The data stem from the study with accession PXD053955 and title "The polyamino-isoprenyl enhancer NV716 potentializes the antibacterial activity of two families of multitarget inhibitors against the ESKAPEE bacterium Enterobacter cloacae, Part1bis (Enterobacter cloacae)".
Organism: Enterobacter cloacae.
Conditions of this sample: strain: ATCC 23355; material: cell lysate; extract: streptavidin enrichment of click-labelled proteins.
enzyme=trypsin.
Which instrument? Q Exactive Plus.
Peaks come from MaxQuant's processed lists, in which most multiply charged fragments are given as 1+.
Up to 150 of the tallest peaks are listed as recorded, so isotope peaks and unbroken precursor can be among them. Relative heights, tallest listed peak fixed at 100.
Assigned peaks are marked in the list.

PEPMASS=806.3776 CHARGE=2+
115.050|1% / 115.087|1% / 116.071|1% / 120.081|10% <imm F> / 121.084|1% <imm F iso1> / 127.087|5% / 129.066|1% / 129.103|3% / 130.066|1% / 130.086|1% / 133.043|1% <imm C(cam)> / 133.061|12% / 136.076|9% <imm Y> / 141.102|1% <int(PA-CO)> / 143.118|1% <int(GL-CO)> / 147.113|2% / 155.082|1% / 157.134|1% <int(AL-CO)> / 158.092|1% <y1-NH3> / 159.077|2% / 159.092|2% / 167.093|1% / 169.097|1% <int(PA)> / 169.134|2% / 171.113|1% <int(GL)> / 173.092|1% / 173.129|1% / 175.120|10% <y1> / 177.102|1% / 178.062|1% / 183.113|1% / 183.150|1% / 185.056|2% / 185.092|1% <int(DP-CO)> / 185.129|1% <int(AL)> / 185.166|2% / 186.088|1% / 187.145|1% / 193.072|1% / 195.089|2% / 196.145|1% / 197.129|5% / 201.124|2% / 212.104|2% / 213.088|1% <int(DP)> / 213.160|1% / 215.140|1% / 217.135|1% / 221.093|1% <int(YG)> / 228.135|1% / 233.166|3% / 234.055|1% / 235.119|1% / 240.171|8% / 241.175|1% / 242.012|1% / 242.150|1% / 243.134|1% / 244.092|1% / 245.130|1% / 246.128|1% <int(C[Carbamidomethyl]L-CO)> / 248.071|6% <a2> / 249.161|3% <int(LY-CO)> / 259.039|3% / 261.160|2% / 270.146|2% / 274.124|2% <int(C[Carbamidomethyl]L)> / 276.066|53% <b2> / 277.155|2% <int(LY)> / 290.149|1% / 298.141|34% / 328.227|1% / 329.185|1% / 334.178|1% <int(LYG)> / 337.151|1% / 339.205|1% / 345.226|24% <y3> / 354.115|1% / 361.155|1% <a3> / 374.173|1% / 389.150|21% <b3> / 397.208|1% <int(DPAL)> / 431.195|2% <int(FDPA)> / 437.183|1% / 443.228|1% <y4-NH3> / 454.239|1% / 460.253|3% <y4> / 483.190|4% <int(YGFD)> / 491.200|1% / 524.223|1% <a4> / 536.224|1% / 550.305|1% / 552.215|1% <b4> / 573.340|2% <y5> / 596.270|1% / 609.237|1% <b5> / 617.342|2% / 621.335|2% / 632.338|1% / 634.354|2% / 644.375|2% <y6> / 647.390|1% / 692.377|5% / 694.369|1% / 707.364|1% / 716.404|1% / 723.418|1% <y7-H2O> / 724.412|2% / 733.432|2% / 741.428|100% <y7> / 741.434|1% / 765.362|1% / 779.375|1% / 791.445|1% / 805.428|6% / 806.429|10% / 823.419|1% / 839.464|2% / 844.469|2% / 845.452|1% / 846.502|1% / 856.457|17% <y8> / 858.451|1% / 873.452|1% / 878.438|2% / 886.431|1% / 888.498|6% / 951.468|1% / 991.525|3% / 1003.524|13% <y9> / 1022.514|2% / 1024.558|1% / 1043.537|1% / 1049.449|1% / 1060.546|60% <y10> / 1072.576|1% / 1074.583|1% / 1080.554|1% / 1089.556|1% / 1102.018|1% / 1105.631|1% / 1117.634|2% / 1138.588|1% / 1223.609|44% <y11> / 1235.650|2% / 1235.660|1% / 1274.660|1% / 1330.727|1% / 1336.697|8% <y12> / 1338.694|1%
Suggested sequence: DC[Carbamidomethyl]LYGFDPALDGLR
Estimated probability: 99%
Monoisotopic mass: 1610.7399 Da
Error: +0.5 ppm
Cleavages seen: 11 of 13
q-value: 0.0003
Measured neutral mass: 1610.741 Da
Order not fixed by the main ion series: D1-C2, G12-L13